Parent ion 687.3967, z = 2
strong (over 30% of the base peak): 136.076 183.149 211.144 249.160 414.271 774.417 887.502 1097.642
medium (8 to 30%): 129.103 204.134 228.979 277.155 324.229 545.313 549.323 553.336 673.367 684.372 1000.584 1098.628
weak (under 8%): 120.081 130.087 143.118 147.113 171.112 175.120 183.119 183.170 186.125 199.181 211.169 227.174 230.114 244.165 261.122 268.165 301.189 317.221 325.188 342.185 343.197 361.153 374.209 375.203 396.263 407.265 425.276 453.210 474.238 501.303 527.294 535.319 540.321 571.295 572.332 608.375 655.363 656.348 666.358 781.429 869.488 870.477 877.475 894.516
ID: IYPILTQMPIGK
Certainty: high
Competing matches: none close
Mods: none
Chemical formula: C65H108N14O16S
Matched intensity: 88%
Backbone bonds with an ion: 10 of 11
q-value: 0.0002
Order not shown by the fragments: I1-Y2
Fragment annotation: int. PI-CO (183.149), y8 (887.502), immonium Y (136.076), y4 (414.271), int. PI (211.144), a2 (249.160), y7 (774.417), y10 (1097.642), y10++ (549.323), y2 (204.134), y9 (1000.584), y5 (545.313), int. PILTQM (684.372), int. PIL (324.229), b2 (277.155), y1-H2O (129.103), y6 (673.367), int. PILTQ (553.336), y6-NH3 (656.348), y1 (147.113), y2-H2O (186.125), b3 (374.209), int. PILT (425.276), int. LTQ (343.197), y8-H2O (869.488), y10-H2O++ (540.321), y1-NH3 (130.087), y3 (317.221), int. TQ (230.114), int. LTQM (474.238), y4-H2O (396.263), int. LTQ-H2O (325.188), int. TQM (361.153), int. IL-CO (199.181), int. MPI (342.185), int. IL (227.174), int. PIG (268.165), y8-NH3 (870.477), int. YP (261.122), int. IG-CO (143.118), int. IG (171.112)

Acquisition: Experimental condition: organism: Metallosphaera javensis; material: whole cells; treatment: none (host monoculture). Digest: trypsin. Spectra from Orbitrap Exploris 480, fragmentation method HCD.